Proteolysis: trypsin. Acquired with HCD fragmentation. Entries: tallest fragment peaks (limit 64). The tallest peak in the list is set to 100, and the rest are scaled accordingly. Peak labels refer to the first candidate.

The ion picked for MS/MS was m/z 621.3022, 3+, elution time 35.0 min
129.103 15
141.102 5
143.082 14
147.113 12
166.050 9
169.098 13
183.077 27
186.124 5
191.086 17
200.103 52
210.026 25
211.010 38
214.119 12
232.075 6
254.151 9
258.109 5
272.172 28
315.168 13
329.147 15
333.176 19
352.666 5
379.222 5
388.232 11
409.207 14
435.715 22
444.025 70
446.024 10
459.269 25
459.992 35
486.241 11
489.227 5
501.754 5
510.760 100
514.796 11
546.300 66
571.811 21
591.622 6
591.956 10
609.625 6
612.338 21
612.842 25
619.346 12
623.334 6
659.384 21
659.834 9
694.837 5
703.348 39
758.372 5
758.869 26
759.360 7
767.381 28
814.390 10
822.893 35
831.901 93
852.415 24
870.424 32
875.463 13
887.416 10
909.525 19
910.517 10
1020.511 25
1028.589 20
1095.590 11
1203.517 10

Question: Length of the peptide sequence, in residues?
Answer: Residues: 17.

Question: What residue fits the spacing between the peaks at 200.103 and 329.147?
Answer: Observed difference: 129.044. Matching residue: glutamate (E). Residue mass: 129.043.

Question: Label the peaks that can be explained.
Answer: {"388.232": "y3", "459.269": "y4", "546.300": "y5", "659.384": "y6", "875.463": "y8", "659.834": "y12++", "703.348": "y13++", "767.381": "y14++", "831.901": "y15++", "200.103": "b2", "329.147": "b3", "1203.517": "b11", "694.837": "y13-NH3++", "758.372": "y14-H2O++", "758.869": "y14-NH3++", "822.893": "y15-H2O++", "887.416": "y16-NH3++", "183.077": "b2-NH3", "315.168": "internal ADK"}

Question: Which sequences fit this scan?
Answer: AQEQSADKESELSAVNR (near certain)

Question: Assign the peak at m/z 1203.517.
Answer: Peak at m/z 1203.517, assigned b11: the first 11 residues (AQEQSADKESE), charge 1+.

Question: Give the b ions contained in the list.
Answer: b2, b3 and b11.

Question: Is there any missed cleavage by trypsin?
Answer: Total missed: 1 (after K8).